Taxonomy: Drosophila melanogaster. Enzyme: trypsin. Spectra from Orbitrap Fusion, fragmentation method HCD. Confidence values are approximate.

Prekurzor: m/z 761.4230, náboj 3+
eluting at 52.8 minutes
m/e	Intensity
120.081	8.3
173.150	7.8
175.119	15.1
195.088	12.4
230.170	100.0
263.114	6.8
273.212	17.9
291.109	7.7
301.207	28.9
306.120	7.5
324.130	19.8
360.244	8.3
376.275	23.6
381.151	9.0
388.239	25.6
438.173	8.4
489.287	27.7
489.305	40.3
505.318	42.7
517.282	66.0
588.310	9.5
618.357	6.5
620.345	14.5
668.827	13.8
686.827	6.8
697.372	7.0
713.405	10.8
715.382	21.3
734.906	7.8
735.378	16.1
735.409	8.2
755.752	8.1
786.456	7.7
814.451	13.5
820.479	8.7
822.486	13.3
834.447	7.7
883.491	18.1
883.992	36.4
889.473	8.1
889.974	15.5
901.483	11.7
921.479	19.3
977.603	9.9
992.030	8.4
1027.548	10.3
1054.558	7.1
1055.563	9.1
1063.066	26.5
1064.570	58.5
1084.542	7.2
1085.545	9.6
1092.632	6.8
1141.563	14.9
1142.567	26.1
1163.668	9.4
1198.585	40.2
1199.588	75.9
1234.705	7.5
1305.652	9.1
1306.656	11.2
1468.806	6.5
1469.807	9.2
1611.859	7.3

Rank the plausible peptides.
[TMT6plex]-ASEPTVSFAADK[TMT6plex]DEK[TMT6plex]
Confidence: very high, 99%
Close rivals: none in contention

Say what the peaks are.
Imm-F 120.08; intact tag 230.17; a1 273.21; b1 301.21; a2 360.24; y1 376.28; b2 388.24; a3 489.29; y4(2+) 489.31; y2 505.32; b3 517.28; y3 620.35; b5-H2O 697.37; b5 715.38; y9(2+) 734.91; y9(2+) M+1 735.41; parent-NH3(3+) 755.75; a6 786.46; b6 814.45; y12(2+) 883.49; y12(2+) M+1 883.99; b13(2+) 889.47; b13(2+) M+1 889.97; b7 901.48; y4 977.60; y5 1092.63; y6 1163.67; y7 1234.71; b11 1305.65; b11 M+1 1306.66; y9 1468.81; y9 M+1 1469.81

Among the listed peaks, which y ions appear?
y1, y2, y3, y4, y5, y6, y7, y9 and y12.

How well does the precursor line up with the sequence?
Since the calculated m/z is 761.4210, the error works out to +2.7 ppm.

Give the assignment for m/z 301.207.
The ion at m/z 301.207 is b1, corresponding to the first residue (A), charge 1+.